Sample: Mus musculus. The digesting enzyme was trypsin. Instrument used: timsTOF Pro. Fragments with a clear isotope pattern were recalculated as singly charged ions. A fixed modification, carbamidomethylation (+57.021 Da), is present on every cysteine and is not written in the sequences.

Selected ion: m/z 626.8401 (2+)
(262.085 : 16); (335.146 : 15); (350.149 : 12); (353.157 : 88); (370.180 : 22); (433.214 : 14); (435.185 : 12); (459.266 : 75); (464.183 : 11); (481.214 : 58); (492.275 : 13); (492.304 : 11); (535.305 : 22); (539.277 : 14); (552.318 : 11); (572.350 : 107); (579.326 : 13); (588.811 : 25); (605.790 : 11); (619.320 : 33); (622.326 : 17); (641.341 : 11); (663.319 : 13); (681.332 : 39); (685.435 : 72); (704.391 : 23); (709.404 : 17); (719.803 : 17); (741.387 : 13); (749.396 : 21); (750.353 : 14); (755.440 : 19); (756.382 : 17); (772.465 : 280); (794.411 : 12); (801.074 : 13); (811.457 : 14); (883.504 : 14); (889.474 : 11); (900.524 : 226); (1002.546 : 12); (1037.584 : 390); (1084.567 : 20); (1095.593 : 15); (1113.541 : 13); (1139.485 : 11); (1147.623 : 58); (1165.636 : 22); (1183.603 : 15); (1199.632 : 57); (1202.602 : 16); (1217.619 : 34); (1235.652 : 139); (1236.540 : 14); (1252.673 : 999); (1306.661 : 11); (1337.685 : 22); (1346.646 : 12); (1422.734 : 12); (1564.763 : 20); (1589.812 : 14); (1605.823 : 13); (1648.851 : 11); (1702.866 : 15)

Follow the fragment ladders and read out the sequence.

In neutral form, the 2+ precursor at m/z 626.8401 has a mass of 1251.666 Da.

We read the y series from the C-terminus, starting from water plus a proton (19.018):
y 459.266: +440.248 = unidentified residues
y 572.350: +113.084 = L/I
y 685.435: +113.085 = L/I
y 772.465: +87.030 = S
y 900.524: +128.059 = Q
y 1037.584: +137.060 = H
y 1165.636: +128.052 = Q
Mass difference, last y ion to MH+: 87.04 = S

b ladder (N-terminus first), start = proton (1.007):
b 353.157: +352.150 = unidentified residues
b 481.214: +128.057 = Q
b 681.332: +200.118 = a gap that may be L/I + S, or T + V (this step gives no order)
b 794.411: +113.079 = L/I
From the end of the b ladder to the whole peptide (MH+, less water): 440.25 = unidentified residues

Together the steps give SQHQSLL<gap 440.248>, with each open stretch written as its mass. L stands for leucine or isoleucine, which have the same mass.

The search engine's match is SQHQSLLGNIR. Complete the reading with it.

GNIR weighs 440.250, for the gap of 440.248.
The whole peptide comes to 1251.668 Da, against 1251.666 measured.

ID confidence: 99%
Annotated peaks:
mz,ion
1252.673,prec+
1037.584,y9+
772.465,y7+
900.524,y8+
572.350,y5+
353.157,b3+
459.266,y4+
685.435,y6+
481.214,b4+
1147.623,y10-H2O+
681.332,b6+
1165.636,y10+
755.440,y7-NH3+
335.146,b3-H2O+
883.504,y8-NH3+
663.319,b6-H2O+
794.411,b7+
464.183,b4-NH3+